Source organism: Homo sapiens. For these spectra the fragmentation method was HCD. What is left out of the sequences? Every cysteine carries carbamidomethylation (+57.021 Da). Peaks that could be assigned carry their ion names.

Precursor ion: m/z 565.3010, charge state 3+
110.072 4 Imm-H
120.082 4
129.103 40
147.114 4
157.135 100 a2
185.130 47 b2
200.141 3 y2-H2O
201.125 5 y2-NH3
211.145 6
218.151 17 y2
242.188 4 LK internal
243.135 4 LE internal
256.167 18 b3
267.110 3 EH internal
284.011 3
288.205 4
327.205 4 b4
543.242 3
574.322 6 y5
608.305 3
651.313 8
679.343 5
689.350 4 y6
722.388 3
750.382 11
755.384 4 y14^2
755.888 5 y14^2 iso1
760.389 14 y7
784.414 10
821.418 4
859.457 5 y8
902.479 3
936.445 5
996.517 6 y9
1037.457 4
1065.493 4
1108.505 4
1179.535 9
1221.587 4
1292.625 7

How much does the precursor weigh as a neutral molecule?
Multiplying (m/z − 1.00728) by 3 gives a neutral mass of 1692.881 Da.

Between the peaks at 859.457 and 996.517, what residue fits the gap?
A residue mass of 137.059, that of histidine (H), matches the observed gap of 137.060.

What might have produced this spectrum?
ALAALEEHVADENLKA, probability 0.99

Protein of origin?
Oxidoreductase-like domain-containing protein 1 (OXLD1, Q5BKU9), residues 118 to 133.

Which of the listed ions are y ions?
y2, y5, y6, y7, y8, y9 and y14.